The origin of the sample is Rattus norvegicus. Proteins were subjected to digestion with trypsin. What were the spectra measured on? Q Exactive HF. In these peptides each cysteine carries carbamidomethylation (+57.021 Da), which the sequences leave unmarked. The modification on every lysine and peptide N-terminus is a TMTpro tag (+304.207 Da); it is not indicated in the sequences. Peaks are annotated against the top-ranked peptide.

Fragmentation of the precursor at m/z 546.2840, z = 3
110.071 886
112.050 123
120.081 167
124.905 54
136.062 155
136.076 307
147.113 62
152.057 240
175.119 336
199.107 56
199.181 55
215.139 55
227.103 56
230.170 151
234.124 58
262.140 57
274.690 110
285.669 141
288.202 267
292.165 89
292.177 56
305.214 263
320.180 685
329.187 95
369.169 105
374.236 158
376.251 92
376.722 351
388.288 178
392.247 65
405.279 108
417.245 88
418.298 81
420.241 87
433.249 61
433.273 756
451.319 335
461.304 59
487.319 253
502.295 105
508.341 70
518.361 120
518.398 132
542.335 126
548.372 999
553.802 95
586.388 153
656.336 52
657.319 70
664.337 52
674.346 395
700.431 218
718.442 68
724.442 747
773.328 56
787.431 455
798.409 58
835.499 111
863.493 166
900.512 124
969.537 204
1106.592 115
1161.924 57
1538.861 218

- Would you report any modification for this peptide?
  Yes, it carries phosphorylation on S3.

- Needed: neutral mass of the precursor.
  It comes to 1635.830 Da, via (m/z − 1.00728) × 3.

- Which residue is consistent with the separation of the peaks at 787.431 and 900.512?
  A difference of 113.081 is observed; it matches leucine or isoleucine (L/I), residue mass 113.084.

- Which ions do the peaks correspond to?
  175.12 y1 +R; 288.20 y2 +L; 417.25 y3 +E; 674.35 y5 +QE; 787.43 y6 +L; 900.51 y7 +L; 433.27 b1 +Q; 285.67 b2(2+) +H; 369.17 b3(2+) +S[+79.9663]; 656.34 y5-H2O; 657.32 y5-NH3; 969.54 y8-H3PO4; 1106.59 y9-H3PO4; 553.80 y9-H3PO4(2+); 320.18 b3-H3PO4(2+); 376.72 b4-H3PO4(2+); 405.28 a1; 542.34 a2; 110.07 imm H; 305.21 cleaved tag

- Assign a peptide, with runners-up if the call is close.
  QHS[+79.9663]LLQEELR, confident, 99%

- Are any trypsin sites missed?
  Missed sites: 0.

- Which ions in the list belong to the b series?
  b1, b2 and b3.

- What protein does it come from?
  Rho guanine nucleotide exchange factor 2 (Arhgef2, Q5FVC2), residues 809 to 818.